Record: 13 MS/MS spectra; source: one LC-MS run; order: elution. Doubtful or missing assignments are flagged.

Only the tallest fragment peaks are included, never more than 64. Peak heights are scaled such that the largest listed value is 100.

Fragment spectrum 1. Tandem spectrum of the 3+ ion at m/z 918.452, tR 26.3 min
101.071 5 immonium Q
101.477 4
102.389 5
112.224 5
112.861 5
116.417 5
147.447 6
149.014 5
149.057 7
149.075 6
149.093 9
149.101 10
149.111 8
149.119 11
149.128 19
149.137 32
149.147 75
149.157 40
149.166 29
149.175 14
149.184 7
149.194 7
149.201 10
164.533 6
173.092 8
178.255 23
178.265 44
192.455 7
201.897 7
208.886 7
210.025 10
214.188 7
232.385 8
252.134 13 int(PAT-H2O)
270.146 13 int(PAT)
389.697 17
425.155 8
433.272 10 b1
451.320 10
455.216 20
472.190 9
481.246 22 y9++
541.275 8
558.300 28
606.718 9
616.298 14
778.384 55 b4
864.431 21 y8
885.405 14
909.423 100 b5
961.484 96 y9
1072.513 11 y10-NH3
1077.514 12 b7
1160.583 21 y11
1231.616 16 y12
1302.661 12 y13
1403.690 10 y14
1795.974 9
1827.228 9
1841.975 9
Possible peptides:
- [TMTpro]-QC[Carbamidomethyl]GQMPATATTAAAQPPTAHGPER | fairly high
Bonds covered: 10 of 23

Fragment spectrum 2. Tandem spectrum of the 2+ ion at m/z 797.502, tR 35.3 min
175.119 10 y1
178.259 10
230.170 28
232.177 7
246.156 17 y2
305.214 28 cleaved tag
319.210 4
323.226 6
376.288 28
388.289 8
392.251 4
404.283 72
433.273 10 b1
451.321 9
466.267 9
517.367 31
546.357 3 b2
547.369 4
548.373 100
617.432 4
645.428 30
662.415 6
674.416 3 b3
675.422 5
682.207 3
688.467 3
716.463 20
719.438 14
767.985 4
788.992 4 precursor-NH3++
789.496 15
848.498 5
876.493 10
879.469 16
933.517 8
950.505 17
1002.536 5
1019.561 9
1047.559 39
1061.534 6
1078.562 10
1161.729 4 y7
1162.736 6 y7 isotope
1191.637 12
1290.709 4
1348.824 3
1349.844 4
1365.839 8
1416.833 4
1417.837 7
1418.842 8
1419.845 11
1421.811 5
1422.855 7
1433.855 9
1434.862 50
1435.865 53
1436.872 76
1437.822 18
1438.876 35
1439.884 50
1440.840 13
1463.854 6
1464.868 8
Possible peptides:
- [TMTpro]-QIQK[TMTpro]LEAR | low
- [TMTpro]-QLQK[TMTpro]LEAR | low
Mass alone cannot separate the I and L versions.
Another precursor seems to contribute: [TMTpro]-VIQAC[Carbamidomethyl]GNPK[TMTpro] (2+), giving y1 451.321, b2 517.367, y2 548.373, b3 645.428, y3 662.415, b4 716.463, y4 719.438, b5 876.493, y5 879.469, b6 933.517, y6 950.505, b7 1047.559, y7 1078.562

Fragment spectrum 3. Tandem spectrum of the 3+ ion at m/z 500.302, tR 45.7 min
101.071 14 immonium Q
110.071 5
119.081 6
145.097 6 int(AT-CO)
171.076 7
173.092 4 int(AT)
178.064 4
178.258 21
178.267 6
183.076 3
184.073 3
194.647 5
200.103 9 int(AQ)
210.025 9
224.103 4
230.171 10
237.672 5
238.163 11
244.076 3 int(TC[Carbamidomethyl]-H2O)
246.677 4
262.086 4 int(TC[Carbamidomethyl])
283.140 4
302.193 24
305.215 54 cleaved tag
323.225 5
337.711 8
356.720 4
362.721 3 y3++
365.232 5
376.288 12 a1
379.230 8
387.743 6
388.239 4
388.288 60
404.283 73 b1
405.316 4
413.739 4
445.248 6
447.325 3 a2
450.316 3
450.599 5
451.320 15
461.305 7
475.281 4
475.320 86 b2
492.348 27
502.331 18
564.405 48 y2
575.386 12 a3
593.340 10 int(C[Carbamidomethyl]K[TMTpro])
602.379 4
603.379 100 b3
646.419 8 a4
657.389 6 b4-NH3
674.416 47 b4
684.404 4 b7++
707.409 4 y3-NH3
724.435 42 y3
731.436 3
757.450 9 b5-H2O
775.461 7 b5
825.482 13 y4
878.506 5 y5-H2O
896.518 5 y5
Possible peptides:
- [TMTpro]-VAQATC[Carbamidomethyl]K[TMTpro]L | high
Bonds covered: 7 of 7

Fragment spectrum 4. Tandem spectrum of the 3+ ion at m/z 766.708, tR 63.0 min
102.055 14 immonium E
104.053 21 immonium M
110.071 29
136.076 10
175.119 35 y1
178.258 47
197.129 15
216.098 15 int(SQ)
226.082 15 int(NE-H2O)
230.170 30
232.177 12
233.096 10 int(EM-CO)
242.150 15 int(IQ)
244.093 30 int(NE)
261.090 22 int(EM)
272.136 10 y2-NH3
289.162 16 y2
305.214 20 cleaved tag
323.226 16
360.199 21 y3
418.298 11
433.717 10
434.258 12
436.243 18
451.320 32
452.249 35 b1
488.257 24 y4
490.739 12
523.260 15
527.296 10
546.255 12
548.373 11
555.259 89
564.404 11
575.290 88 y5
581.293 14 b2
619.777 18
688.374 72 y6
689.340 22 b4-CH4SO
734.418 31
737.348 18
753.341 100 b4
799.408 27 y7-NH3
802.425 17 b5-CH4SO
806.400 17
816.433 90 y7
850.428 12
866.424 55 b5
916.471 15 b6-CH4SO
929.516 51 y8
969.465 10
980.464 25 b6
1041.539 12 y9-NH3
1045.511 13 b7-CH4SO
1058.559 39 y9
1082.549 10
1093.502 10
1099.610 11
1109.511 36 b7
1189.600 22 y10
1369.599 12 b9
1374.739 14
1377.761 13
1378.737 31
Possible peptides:
- [TMTpro]-M[Oxidation]EGDLNEMEIQLSQANR | high
Bonds covered: 15 of 16

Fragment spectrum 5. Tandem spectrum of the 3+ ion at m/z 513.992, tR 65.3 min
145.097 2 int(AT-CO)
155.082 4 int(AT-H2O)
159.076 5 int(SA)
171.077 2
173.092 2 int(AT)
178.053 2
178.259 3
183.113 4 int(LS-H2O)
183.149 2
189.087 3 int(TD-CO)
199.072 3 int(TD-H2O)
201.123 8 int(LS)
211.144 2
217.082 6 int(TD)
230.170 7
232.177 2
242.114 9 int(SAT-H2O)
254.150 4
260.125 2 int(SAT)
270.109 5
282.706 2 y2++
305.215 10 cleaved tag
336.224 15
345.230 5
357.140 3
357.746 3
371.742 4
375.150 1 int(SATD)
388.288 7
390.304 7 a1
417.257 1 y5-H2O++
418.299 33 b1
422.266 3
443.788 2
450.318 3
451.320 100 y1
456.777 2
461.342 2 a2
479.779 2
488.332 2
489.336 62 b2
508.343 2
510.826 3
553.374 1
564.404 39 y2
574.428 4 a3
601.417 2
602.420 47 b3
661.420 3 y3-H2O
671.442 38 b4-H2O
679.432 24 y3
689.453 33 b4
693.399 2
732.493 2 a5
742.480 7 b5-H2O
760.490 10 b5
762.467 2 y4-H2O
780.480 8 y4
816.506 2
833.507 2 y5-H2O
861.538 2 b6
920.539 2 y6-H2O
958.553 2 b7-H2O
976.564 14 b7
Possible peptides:
- [TMTpro]-IALSATDLK[TMTpro] | high
Bonds covered: 8 of 8

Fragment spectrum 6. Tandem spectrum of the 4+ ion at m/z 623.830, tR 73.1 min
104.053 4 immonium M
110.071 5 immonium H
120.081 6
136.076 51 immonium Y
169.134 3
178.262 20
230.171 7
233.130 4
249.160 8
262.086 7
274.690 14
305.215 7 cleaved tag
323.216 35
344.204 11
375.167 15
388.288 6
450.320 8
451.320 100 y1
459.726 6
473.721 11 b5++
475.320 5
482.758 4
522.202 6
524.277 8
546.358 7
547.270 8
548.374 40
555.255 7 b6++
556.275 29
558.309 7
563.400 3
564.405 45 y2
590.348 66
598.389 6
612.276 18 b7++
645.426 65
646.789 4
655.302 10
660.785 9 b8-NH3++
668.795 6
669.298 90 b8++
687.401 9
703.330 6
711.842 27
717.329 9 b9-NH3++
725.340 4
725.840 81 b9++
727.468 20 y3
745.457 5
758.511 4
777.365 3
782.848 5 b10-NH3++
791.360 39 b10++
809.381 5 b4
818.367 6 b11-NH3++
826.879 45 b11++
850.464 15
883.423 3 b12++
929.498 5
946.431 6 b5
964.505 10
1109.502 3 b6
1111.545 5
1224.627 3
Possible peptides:
- [TMTpro]-TEC[Carbamidomethyl]NHYNNIMALYLK[TMTpro] | high
Bonds covered: 11 of 14
Another precursor seems to contribute: [TMTpro]-GLDPYNM[Oxidation]LPPK[TMTpro] (3+), giving b2 475.320, y2 548.374, b3 590.348, y3 645.426, b4 687.401, y4 758.511, b5 850.464, b6 964.505, b7 1111.545, b8 1224.627

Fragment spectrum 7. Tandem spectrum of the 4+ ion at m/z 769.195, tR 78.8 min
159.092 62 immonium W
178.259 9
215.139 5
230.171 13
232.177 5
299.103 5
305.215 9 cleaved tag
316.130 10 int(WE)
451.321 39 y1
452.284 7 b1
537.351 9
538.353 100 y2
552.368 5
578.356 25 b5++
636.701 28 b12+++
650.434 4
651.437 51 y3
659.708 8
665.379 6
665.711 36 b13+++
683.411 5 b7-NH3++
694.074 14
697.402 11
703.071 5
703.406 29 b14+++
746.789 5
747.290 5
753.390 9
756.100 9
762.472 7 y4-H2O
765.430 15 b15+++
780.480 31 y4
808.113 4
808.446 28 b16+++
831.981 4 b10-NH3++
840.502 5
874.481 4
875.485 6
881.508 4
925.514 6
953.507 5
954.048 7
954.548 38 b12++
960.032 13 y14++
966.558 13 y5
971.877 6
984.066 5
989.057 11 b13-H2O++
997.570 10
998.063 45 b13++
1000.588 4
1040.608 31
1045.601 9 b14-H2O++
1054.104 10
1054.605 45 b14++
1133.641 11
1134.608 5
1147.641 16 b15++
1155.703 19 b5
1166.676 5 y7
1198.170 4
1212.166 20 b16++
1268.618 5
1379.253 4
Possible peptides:
- [TMTpro]-FVK[TMTpro]GDARPAEIDSLWEISK[TMTpro] | high
Bonds covered: 9 of 18

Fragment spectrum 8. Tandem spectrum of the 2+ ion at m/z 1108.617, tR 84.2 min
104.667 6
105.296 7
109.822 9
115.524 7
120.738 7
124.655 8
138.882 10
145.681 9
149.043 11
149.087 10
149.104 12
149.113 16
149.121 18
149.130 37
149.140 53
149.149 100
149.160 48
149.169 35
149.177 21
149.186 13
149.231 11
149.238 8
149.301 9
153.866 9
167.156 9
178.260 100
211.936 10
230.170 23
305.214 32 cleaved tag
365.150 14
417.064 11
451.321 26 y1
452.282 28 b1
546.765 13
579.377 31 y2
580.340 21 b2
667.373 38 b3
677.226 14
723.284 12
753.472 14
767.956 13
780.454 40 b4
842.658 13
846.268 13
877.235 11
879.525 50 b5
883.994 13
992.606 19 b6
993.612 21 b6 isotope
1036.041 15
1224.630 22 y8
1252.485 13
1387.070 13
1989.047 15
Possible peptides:
- [TMTpro]-FQSIVIGC[Carbamidomethyl]ALEDQK[TMTpro] | high
Bonds covered: 8 of 13

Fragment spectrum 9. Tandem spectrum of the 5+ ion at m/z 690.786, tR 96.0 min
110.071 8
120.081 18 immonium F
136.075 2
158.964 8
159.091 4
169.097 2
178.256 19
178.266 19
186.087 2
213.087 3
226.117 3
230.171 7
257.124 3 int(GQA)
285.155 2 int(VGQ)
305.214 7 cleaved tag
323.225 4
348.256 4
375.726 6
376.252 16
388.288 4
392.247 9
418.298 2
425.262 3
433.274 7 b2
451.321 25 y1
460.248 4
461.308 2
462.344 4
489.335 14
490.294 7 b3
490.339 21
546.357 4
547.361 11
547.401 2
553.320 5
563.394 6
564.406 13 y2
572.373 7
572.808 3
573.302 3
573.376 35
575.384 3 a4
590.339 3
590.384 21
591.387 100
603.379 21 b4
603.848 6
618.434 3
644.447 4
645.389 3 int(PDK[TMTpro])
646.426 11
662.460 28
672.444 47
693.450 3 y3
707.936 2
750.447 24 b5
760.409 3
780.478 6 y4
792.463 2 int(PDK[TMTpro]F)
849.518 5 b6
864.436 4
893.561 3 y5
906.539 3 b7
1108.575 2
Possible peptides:
- [TMTpro]-GAGLFVGQAGTADPDK[TMTpro]FQGMISELK[TMTpro] | fairly high
Bonds covered: 11 of 24

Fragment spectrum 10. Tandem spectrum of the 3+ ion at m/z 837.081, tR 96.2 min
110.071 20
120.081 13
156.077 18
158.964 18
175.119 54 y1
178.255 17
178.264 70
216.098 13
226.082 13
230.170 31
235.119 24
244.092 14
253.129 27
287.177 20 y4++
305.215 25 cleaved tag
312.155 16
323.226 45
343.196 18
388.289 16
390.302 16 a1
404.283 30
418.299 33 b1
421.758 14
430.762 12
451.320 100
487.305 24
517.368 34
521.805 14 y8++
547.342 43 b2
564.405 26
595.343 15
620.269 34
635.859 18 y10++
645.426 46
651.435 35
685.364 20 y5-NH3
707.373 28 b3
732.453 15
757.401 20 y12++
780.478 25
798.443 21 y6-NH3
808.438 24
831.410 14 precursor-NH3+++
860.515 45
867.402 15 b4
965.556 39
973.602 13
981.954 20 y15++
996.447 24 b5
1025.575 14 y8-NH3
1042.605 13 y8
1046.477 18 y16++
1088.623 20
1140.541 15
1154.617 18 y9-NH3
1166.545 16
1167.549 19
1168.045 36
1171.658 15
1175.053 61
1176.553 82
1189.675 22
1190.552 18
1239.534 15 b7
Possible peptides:
- [TMTpro]-LEC[Carbamidomethyl]C[Carbamidomethyl]ENEVENIIEEIRR | high
Bonds covered: 9 of 16
Another precursor seems to contribute: [TMTpro]-VLQSQLDTLLQGQESIK[TMTpro] (3+), giving y1 451.320, b2 517.368, y2 564.405, b3 645.426, y3 651.435, b4 732.453, y4 780.478, b5 860.515, y6 965.556, b6 973.602, b7 1088.623, b8 1189.675

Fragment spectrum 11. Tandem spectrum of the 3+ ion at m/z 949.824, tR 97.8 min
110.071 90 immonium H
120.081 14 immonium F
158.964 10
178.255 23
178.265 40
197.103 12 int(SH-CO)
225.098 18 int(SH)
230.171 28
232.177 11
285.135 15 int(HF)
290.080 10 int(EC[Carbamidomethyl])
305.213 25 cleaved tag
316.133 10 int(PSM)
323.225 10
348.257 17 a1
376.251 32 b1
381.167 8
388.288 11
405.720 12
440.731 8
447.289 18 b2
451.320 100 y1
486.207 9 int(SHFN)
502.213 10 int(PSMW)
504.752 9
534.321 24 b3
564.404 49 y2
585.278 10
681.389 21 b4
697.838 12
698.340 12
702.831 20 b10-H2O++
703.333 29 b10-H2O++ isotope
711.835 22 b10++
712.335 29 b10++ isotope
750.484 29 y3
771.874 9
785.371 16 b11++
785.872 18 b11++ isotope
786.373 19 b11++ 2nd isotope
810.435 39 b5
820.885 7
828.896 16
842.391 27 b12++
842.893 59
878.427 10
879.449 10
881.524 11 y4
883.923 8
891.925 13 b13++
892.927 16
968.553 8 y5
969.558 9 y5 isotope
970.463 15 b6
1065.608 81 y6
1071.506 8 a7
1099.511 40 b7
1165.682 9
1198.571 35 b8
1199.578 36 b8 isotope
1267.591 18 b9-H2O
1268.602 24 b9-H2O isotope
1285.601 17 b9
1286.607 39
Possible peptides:
- [TMTpro]-AASFEC[Carbamidomethyl]EVSHFNVPSMWLK[TMTpro] | high
Bonds covered: 18 of 18

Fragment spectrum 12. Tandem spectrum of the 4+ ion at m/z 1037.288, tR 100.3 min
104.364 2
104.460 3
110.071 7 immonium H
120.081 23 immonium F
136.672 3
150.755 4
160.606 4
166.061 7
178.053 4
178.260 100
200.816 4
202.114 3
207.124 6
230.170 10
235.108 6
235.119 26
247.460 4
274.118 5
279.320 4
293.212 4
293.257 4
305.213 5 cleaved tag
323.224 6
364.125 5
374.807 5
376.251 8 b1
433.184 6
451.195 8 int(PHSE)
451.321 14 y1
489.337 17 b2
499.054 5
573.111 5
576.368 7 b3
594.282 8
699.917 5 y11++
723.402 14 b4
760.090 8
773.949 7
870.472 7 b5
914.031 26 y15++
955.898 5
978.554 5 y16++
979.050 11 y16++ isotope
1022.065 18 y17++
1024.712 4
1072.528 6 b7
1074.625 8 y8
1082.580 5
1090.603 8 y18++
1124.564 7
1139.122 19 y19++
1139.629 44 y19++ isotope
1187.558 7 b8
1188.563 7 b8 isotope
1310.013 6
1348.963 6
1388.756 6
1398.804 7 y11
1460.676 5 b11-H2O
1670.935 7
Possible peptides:
- [TMTpro]-ALSM[Oxidation]FSDDFGSFMLPHSEPLAFPARPGGQGNIK[TMTpro] | fairly high
Bonds covered: 15 of 32

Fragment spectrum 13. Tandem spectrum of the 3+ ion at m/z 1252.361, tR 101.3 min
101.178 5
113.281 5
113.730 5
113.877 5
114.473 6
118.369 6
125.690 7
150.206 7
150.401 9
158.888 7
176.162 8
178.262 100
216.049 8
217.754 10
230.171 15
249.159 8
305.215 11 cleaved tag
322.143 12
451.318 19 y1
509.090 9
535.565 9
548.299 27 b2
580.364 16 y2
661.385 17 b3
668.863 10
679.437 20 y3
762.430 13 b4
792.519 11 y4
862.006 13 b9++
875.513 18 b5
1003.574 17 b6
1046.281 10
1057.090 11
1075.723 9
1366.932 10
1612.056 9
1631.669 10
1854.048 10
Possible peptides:
- [TMTpro]-NEITLQWTK[TMTpro]PVYDGGSMITGYIVEK[TMTpro] | fairly high
Bonds covered: 10 of 24

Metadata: The sample comes from Mus musculus. Conditions of this sample: material: heart. The proteins underwent trypsin digestion. The instrument was Orbitrap Fusion Lumos, and the fragmentation method was HCD.